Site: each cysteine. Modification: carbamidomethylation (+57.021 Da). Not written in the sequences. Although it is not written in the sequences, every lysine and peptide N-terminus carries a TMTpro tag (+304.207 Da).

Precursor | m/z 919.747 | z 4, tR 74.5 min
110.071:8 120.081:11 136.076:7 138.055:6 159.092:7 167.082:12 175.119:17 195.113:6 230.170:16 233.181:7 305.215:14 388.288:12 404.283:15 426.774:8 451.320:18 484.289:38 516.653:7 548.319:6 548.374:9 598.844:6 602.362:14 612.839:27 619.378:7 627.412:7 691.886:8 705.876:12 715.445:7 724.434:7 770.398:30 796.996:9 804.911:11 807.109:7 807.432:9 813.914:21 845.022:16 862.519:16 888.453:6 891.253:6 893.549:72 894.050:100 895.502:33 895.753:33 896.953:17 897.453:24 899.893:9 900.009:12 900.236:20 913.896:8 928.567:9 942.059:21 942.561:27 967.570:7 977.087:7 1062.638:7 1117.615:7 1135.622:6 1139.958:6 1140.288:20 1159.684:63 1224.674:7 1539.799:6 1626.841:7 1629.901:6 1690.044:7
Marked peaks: 175.119 -> y1, 602.362 -> y6, 715.445 -> y7, 862.519 -> y8, 1062.638 -> y10, 1159.684 -> y11, 845.022 -> y13²⁺, 893.549 -> y14²⁺, 426.774 -> b2²⁺, 967.570 -> b3, 484.289 -> b3²⁺, 548.319 -> b4²⁺, 1224.674 -> b5, 612.839 -> b5²⁺, 705.876 -> b6²⁺, 1539.799 -> b7, 770.398 -> b7²⁺, 1626.841 -> b8, 813.914 -> b8²⁺, 804.911 -> b8-H2O²⁺, 896.953 -> b10-H3PO4²⁺, 195.113 -> int. PP, 627.412 -> int. PPK, 120.081 -> F immonium, 159.092 -> W immonium, 305.215 -> tag ion, 894.050 -> y14²⁺+i, 897.453 -> b10-H3PO4²⁺+i
First choice: KDDQEWESPS(ph)PPKPTVFISGVIAR, probability 90%; or KDDQEWES(ph)PSPPKPTVFISGVIAR, probability 5%
Modified residues: phosphorylation on S10
Calculated mass: 3674.9531 Da
Cleavages seen: 15 of 23
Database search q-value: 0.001
Protein's organism: Homo sapiens
Neutral mass: 3674.959 Da

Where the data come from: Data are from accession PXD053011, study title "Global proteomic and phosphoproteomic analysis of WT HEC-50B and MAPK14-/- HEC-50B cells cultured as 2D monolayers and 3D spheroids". The sample under study is from Homo sapiens. The sample: strain: HEC-50B; material: cells; time: 12 days culture; extract: phosphopeptides (Fe-NTA enrichment); mixed conditions: wild type and MAPK14 knockout, 2D monolayer and 3D spheroid; fraction: 2. Proteins were proteolysed with trypsin. Acquisition: HCD on Orbitrap Exploris 480.